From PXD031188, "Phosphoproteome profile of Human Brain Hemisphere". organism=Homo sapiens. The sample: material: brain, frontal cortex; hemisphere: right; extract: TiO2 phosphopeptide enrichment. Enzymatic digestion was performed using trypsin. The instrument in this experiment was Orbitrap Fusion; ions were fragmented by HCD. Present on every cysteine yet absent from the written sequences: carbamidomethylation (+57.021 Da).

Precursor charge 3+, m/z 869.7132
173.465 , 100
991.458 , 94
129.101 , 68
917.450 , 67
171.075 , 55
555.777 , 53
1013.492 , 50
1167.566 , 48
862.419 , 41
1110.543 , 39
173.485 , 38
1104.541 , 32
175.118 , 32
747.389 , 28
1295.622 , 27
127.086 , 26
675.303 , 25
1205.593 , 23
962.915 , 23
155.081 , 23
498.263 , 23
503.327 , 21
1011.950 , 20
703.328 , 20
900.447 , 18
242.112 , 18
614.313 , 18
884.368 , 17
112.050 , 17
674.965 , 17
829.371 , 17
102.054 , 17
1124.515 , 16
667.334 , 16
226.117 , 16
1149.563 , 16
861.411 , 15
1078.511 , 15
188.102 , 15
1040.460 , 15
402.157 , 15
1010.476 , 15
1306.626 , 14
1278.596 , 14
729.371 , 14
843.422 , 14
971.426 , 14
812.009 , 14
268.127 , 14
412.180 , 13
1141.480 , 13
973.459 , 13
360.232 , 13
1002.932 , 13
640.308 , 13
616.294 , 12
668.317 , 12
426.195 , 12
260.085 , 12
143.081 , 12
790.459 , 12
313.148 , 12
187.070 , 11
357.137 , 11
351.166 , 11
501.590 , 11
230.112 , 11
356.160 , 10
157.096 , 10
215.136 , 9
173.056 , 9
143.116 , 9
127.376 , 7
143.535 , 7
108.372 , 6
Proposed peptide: SDGVKESSES(ph)TNTTIEDEDTKVR
Conf.: 0.35
Close rivals: SDGVKESS(ph)ESTNTTIEDEDTKVR (0.30); SDGVKES(ph)SESTNTTIEDEDTKVR (0.15); SDGVKESSEST(ph)NTTIEDEDTKVR (0.10)
Same sequence; the site is what is uncertain.
Marked peaks (first sequence): 991.458 = y8; 862.419 = y7; 1104.541 = y9; 175.118 = y1; 747.389 = y6; 1205.593 = y10; 503.327 = y4; 1011.950 = y18-H3PO4²⁺; 703.328 = b7; 102.054 = immonium E; 1306.626 = y11; 729.371 = y6-H2O; 973.459 = y8-H2O; 616.294 = b6; 260.085 = b3